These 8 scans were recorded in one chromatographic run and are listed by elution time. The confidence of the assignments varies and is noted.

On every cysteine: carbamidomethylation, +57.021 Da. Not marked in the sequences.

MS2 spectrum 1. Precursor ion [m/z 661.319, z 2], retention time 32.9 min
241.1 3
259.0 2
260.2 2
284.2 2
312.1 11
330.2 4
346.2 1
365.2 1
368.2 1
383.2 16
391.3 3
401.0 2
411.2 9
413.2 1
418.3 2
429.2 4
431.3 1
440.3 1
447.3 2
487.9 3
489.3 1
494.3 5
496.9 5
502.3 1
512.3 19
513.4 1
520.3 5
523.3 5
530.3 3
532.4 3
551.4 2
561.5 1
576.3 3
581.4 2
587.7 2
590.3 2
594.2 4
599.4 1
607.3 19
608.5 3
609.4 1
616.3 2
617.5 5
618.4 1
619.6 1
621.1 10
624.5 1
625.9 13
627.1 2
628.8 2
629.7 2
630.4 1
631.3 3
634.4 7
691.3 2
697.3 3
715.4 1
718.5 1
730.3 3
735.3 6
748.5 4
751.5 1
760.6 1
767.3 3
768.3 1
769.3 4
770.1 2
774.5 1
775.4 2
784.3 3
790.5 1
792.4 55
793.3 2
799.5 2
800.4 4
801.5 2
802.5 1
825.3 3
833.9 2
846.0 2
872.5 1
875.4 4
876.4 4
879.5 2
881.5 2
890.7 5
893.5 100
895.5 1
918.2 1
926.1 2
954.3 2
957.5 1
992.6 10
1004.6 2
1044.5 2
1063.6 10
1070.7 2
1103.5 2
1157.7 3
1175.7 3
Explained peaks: nothing assigned
Leading candidate: none found
Measured neutral mass: 1320.623 Da

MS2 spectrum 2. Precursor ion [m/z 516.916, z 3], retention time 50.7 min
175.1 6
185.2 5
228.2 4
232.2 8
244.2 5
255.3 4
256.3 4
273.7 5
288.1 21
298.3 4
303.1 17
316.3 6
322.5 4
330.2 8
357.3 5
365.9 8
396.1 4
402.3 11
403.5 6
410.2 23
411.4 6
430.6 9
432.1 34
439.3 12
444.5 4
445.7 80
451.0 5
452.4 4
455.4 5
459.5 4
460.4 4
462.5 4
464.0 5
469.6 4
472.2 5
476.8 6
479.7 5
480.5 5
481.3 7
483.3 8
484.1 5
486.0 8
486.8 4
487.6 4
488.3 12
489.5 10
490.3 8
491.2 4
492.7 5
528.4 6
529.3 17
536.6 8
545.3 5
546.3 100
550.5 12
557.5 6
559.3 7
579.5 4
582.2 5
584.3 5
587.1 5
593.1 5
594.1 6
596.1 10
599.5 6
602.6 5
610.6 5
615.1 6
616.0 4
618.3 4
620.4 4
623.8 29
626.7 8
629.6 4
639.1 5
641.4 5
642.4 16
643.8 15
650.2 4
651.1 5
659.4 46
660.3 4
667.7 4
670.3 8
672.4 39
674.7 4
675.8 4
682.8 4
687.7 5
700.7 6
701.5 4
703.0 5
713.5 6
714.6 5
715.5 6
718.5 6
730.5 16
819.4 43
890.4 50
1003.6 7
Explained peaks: nothing assigned
Leading candidate: not identified
Measured neutral mass: 1547.726 Da

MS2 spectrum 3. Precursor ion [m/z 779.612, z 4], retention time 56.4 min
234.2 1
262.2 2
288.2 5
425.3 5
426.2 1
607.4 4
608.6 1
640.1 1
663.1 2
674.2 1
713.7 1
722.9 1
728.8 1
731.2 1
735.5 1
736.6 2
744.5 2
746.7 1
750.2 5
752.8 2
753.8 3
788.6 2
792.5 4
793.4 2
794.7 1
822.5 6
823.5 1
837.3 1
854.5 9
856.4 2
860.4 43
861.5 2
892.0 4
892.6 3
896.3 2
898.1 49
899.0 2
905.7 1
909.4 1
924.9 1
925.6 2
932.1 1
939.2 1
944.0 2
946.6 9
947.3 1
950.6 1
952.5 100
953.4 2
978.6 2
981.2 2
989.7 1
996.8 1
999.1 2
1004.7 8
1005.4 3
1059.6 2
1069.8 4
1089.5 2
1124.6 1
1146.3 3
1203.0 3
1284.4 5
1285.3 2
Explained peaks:
288.2 y2+
607.4 y5+
792.5 y7+
750.2 y20+++
860.4 y23+++
898.1 y24+++
952.5 y25+++
425.3 b3+
1069.8 b19++
854.5 y23-H2O+++ or y23-NH3+++
426.2 b3+ isotope
608.6 y5+ isotope
793.4 y7+ isotope
Leading candidate: NFYINTDNRD(me)GAGANKNEEWGQGFDLR
Match confidence: 40%
Not ruled out: NFYINTDNR(me)DGAGANKNEEWGQGFDLR (prob. 20%); NFYINTD(me)NRDGAGANKNEEWGQGFDLR (prob. 15%); NFYINTDNRDGAGANKNE(me)EWGQGFDLR (prob. 5%)
Localization is not certain.
Measured neutral mass: 3114.419 Da

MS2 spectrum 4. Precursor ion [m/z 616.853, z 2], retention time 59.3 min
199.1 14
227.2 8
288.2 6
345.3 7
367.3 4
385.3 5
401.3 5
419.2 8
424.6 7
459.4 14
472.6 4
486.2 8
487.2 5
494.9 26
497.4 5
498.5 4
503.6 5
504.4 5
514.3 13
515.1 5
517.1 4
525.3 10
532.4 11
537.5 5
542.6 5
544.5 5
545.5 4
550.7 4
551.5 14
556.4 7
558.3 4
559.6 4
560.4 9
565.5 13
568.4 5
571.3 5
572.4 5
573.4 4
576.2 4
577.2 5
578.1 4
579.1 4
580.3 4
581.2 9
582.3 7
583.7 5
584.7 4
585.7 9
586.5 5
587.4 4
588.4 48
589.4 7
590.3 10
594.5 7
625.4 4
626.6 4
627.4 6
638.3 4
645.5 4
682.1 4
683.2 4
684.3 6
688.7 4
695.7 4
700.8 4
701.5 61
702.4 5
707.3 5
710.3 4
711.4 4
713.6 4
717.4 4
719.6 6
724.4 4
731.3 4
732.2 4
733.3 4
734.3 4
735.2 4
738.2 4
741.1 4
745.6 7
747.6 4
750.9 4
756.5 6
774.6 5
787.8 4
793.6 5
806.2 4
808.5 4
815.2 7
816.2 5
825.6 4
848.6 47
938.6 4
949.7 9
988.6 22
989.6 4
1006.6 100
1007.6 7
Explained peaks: nothing assigned
Leading candidate: not identified
Measured neutral mass: 1231.691 Da

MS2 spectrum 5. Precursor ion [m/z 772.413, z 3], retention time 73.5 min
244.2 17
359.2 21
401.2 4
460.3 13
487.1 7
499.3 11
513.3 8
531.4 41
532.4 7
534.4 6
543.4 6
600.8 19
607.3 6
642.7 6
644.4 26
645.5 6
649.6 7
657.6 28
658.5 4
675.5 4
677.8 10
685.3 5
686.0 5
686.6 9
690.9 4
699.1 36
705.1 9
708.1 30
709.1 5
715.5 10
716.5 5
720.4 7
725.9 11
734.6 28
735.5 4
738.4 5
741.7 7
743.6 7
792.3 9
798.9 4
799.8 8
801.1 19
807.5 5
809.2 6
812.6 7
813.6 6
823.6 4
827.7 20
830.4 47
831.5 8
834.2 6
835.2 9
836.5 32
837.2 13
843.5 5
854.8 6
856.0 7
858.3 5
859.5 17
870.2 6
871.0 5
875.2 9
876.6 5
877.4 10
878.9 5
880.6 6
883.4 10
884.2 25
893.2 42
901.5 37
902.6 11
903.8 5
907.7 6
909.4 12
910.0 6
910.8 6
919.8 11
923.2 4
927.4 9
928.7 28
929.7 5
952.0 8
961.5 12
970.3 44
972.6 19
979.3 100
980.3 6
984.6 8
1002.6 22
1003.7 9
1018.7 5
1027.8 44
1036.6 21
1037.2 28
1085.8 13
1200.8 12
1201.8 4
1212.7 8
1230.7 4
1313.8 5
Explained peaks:
244.2 y2+
359.2 y3+
499.3 b5+
859.5 b8+
972.6 b9+
1085.8 b10+
1200.8 b11+
600.8 b11++
1313.8 b12+
657.6 b12++
708.1 b13++
743.6 b14++
801.1 b15++
836.5 b16++
893.2 b17++
928.7 b18++
699.1 b13-H2O++
734.6 b14-H2O++
827.7 b16-H2O++
884.2 b17-H2O++
919.8 b18-H2O++
1201.8 b11+ isotope
Leading candidate: RGSVVSSWLLDLTADALAVDPK isolated at M+2
Match confidence: 90%
Monoisotopic mass: 2312.2376 Da | Cleavages seen: 14 of 21 | Measured neutral mass: 2314.217 Da (M+2 peak) | Residues whose order the peaks leave open: R1-V5, S6-W8, P21-K22

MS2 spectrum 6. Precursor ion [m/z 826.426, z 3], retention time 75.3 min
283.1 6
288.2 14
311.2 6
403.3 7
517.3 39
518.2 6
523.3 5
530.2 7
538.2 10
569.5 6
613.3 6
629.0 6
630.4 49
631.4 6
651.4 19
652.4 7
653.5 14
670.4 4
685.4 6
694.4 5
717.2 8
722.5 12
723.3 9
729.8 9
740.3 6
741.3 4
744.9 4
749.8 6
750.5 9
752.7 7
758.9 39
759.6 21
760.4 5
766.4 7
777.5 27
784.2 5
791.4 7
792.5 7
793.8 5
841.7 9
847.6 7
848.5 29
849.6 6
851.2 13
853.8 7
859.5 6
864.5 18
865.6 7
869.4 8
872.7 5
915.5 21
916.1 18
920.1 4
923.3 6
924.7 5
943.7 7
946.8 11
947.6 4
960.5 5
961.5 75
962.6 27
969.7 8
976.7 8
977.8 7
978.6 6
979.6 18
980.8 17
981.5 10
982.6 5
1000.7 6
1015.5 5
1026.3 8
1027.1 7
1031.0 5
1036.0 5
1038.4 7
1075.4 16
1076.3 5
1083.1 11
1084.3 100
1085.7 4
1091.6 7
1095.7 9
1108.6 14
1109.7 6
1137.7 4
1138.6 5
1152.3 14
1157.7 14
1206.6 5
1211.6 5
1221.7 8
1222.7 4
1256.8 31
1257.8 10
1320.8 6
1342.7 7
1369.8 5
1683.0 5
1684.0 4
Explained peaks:
403.3 y3+
517.3 y4+
630.4 y5+
777.5 y6+
864.5 y7+
979.6 y8+
1108.6 y9+
1221.7 y10+
1320.8 y11+
758.9 y13++
1084.3 y19++
311.2 b2+
523.3 b4+
848.5 b7+
961.5 b8+
1256.8 b11+
629.0 b11++
1369.8 b12+
685.4 b12++
851.2 b15++
1152.3 b20++
613.3 y5-NH3+
915.5 b16-H2O++
1157.7 b10+ or y20++
518.2 y4+ isotope
631.4 y5+ isotope
849.6 b7+ isotope
865.6 y7+ isotope
962.6 b8+ isotope
1109.7 y9+ isotope
1222.7 y10+ isotope
1257.8 b11+ isotope
Leading candidate: YFPDPDLLPVVIEDSFLND(me)VR
Match confidence: 55%
Not ruled out: YFPDPDLLPVVIEDSFLNDVR(me) (prob. 35%)
Localization is not certain.
Measured neutral mass: 2476.256 Da

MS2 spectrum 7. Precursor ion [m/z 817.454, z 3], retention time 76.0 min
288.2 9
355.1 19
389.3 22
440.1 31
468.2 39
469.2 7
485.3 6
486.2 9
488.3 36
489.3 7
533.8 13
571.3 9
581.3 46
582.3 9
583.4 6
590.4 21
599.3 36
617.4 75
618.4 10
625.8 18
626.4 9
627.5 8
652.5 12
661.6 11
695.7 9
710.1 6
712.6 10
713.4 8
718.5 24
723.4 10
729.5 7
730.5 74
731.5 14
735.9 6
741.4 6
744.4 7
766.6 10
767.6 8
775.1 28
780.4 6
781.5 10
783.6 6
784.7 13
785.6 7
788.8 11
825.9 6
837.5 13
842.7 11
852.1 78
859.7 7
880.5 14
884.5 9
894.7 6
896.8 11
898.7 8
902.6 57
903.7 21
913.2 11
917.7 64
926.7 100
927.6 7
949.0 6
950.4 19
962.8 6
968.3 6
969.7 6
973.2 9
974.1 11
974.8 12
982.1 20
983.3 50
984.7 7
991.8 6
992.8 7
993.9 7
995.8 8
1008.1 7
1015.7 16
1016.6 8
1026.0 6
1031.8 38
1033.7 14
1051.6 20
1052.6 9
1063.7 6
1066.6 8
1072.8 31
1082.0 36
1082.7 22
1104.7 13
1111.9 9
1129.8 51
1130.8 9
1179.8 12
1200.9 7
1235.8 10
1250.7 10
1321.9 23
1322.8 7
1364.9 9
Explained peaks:
288.2 y2+
389.3 y3+
488.3 y4+
617.4 y5+
730.5 y6+
902.6 y8+
1015.7 y9+
1072.8 y10+
926.7 y19++
983.3 y20++
486.2 b4+
599.3 b5+
880.5 b8+
1066.6 b10+
1179.8 b11+
1250.7 b12+
625.8 b12++
661.6 b13++
718.5 b15++
775.1 b16++
917.7 b19++
982.1 b20++
1031.8 b21++
1082.0 b22++
884.5 y8-H2O+
468.2 b4-H2O+
581.3 b5-H2O+
652.5 b13-H2O++
852.1 b18-H2O++
973.2 b20-H2O++
1129.8 y11+ or b23-H2O++
489.3 y4+ isotope
618.4 y5+ isotope
731.5 y6+ isotope
903.7 y8+ isotope
1016.6 y9+ isotope
Leading candidate: EQD(me)VLPLADALAAGGLTALEVTLR
Match confidence: 50%
Not ruled out: E(me)QDVLPLADALAAGGLTALEVTLR (prob. 35%)
Localization is not certain.
Measured neutral mass: 2449.340 Da

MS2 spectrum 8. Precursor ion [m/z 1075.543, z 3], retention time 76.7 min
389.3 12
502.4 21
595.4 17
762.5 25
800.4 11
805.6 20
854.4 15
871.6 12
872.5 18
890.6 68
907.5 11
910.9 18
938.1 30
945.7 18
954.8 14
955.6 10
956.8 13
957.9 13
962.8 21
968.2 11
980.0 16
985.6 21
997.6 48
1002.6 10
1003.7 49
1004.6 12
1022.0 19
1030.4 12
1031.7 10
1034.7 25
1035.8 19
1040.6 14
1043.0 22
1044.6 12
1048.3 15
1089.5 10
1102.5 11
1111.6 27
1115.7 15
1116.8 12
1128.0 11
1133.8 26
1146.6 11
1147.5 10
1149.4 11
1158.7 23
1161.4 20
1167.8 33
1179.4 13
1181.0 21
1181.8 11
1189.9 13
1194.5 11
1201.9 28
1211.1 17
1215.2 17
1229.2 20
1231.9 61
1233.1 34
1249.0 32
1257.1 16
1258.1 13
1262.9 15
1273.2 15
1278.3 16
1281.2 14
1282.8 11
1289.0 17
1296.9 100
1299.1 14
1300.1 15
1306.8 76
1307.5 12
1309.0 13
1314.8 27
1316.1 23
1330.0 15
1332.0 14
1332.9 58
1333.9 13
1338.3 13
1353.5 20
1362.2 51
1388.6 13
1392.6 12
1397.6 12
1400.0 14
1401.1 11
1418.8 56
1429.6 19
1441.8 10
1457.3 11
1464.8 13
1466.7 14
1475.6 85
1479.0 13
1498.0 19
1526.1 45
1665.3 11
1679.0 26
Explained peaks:
389.3 y3+
502.4 y4+
762.5 y6+
1003.7 y8+
1231.9 y10+
1332.9 y11+
1211.1 y22++
1397.6 y25++
595.4 b5+
805.6 b7+
1034.7 b10+
1133.8 b11+
1262.9 b12+
1479.0 b14+
997.6 b19++
1111.6 b21++
1296.9 b24++
1362.2 b25++
1418.8 b26++
1475.6 b27++
1526.1 b28++
1314.8 y11-H2O+
945.7 b9-H2O+
1115.7 b11-H2O+
890.6 y7+ or b17++
1004.6 y8+ isotope
1035.8 b10+ isotope
1233.1 y10+ isotope
1333.9 y11+ isotope
Leading candidate: TLGCYPLTGAVESEAE(me)SLTDIIQEMLLTR
Match confidence: 45%
Not ruled out: TLGCYPLTGAVESE(me)AESLTDIIQEMLLTR (prob. 20%); TLGCYPLTGAVE(me)SEAESLTDIIQEMLLTR (prob. 5%)
Localization is not certain.
Measured neutral mass: 3223.607 Da

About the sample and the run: The digesting enzyme was trypsin. Expect fragment mass errors of up to 0.5 m/z.